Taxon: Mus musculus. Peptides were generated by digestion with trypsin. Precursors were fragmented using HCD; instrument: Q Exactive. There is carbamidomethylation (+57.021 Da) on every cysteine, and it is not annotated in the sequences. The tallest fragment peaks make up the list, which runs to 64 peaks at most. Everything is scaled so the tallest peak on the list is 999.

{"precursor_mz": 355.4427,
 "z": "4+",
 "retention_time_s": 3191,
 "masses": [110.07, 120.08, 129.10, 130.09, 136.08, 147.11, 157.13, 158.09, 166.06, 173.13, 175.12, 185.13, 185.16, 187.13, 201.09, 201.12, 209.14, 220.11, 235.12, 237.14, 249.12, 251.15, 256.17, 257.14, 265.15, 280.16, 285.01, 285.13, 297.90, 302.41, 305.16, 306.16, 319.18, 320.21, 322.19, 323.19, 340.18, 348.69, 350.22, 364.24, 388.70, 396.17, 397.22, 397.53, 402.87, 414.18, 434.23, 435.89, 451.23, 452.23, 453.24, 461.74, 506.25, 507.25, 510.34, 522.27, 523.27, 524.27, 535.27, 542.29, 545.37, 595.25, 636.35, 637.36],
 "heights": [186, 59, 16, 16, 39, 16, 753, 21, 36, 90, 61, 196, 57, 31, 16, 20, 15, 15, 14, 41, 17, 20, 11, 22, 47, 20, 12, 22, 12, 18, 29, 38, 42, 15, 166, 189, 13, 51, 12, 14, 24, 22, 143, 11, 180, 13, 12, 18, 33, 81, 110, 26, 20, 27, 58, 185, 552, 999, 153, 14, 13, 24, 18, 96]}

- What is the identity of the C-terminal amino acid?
  The residue is arginine (R).

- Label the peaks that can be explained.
  175.12: y1, 280.16: y4++, 348.69: y5++, 397.22: y6++, 265.15: y6+++, 461.74: y7++, 535.27: y8++, 402.87: y9+++, 302.41: y9++++, 435.89: y10+++, 350.22: b3, 158.09: y1-NH3, 542.29: y4-NH3, 340.18: y5-NH3++, 388.70: y6-NH3++, 185.16: a2, 396.17: HFE-H2O internal, 414.18: HFE internal, 110.07: imm(H), 120.08: imm(F)

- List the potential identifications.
  1. LVHFEPHMRPR | 99%